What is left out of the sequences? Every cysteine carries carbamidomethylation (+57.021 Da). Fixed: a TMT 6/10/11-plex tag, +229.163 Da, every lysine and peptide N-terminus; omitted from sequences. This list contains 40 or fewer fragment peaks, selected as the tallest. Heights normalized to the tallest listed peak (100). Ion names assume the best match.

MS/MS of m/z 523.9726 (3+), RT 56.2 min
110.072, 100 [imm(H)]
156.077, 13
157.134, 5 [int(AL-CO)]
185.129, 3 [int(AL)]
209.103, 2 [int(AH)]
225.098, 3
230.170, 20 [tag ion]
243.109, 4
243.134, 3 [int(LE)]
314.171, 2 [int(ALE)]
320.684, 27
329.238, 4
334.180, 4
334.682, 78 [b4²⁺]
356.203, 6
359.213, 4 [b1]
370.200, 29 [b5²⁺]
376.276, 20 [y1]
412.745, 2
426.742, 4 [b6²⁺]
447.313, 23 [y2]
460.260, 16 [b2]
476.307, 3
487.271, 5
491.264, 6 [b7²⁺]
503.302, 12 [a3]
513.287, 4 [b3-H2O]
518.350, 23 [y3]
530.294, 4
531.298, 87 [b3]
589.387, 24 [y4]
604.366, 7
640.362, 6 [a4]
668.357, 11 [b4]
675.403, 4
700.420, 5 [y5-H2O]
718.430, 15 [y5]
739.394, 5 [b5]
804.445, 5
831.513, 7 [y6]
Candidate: ETAHALEAAAK
Probability: 0.99
Modified residues: only the fixed ones | Theoretical neutral mass: 1568.8928 Da | Mass error: +2.0 ppm | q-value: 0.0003 | From protein: Coiled-coil domain-containing protein 141 (Ccdc141, E9Q8Q6) | Taxon: Mus musculus | Stretches of unproven order: none

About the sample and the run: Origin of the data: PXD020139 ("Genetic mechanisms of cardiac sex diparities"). Sample source (organism): Mus musculus. Sample conditions: material: heart; mixed conditions: sexes and strains or genotypes in one TMT set; fraction: 3. Proteins were subjected to digestion with trypsin. Fragment spectra were generated by HCD and measured on Q Exactive HF.